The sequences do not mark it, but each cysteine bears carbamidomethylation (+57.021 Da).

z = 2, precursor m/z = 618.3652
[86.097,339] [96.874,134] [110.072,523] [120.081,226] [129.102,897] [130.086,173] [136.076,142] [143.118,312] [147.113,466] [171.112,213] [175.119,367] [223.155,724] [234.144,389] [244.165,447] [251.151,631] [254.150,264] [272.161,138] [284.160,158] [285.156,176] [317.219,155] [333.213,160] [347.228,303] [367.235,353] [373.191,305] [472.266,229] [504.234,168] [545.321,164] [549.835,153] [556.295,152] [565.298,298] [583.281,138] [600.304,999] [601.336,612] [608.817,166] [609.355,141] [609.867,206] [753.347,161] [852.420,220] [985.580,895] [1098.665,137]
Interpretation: HITVRPGNTLK (probable)
PTMs: none
Monoisotopic mass: 1234.7146 Da
Labelled peaks: 147.11 y1 | 985.58 y9 | 1098.67 y10 | 549.84 y10++ | 251.15 b2 | 129.10 y1-H2O | 130.09 y1-NH3 | 223.16 a2 | 609.36 precursor-H2O++ | 86.10 L/I immonium | 110.07 H immonium

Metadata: Sample details: organism: Synechococcus; treatment: cyanophage infection. The peptides result from digestion with trypsin. Fragment spectra were generated by HCD and measured on Q Exactive.